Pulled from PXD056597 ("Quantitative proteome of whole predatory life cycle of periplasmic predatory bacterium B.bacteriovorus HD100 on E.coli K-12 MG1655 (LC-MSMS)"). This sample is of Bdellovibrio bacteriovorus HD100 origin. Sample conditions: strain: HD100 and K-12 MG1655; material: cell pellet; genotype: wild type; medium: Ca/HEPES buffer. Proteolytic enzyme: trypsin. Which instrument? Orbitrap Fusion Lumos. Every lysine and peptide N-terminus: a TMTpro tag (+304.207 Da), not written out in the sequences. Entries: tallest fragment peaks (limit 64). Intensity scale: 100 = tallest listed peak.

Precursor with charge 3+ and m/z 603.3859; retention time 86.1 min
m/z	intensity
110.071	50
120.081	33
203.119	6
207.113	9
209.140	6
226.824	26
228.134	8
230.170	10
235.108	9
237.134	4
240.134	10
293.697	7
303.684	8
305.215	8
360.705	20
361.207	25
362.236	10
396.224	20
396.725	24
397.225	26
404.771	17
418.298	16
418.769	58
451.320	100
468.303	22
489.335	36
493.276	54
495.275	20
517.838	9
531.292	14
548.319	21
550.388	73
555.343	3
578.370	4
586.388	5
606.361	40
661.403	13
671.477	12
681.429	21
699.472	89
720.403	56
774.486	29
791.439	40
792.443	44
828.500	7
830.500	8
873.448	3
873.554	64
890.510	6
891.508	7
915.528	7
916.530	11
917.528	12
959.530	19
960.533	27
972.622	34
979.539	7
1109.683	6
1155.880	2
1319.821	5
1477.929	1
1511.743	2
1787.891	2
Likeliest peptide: LAPLHVVIIPIYR
Probability: 50%
Other candidates: IAPLHVVIIPIYR, 50%
Precursor neutral mass: 1807.136 Da
Peak identities (first sequence):
imm H: 110.071
intact tag: 305.215
b(1): 418.298
b(5)^2: 418.769
b(6)^2: 468.303
b(2): 489.335
b(7)^2: 517.838
y(4)-NH3: 531.292
y(4): 548.319
y(9)^2: 555.343
b(3): 586.388
y(5): 661.403
a(4): 671.477
b(4): 699.472
y(6): 774.486
y(7): 873.554
y(8): 972.622
y(9): 1109.683
y(11): 1319.821
Looks chimeric with: GMINAVSFMVK [z=3] - y(1) 451.320, b(2) 493.276, y(2) 550.388, b(3) 606.361, y(3) 681.429, b(4) 720.403, b(5) 791.439, y(4) 828.500, b(6) 890.510, y(5) 915.528